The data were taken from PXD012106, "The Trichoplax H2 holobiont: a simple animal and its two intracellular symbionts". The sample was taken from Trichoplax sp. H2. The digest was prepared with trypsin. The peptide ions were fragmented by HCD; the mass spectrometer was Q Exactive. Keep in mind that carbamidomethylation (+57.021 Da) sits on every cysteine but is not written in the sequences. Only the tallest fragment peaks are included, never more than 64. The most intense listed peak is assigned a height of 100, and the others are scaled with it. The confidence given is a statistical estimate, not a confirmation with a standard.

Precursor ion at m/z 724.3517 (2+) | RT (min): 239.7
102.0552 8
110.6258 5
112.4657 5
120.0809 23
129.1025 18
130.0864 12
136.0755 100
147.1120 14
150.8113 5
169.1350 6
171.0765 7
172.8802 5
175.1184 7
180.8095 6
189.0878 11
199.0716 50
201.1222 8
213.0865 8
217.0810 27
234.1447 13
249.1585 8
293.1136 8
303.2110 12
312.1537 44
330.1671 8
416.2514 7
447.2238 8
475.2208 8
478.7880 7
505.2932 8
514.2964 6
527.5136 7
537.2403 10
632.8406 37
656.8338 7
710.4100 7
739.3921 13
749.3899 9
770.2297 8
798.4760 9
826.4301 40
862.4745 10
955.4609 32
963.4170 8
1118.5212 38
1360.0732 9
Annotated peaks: a1 102.0552, immonium F 120.0809, y1-H2O 129.1025, y1-NH3 130.0864, immonium Y 136.0755, y1 147.1120, a2 189.0878, b2-H2O 199.0716, int. SL 201.1222, b2 217.0810, y2 234.1447, int. YE 293.1136, b3-H2O 312.1537, b3 330.1671, b4-H2O 475.2208, y5 505.2932, y7 739.3921, y8 826.4301, y9 955.4609, y10 1118.5212
Candidate: ESLYESFSSAISK
ID confidence: almost certain, 99%
Mods: none; Chemical formula: C64H98N14O24; Precursor mass error: +0.7 ppm; Share of listed intensity explained: 68%; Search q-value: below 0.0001; Measured neutral mass: 1446.689 Da; Order taken from the database: E1-S2, F7-S8, S9-I11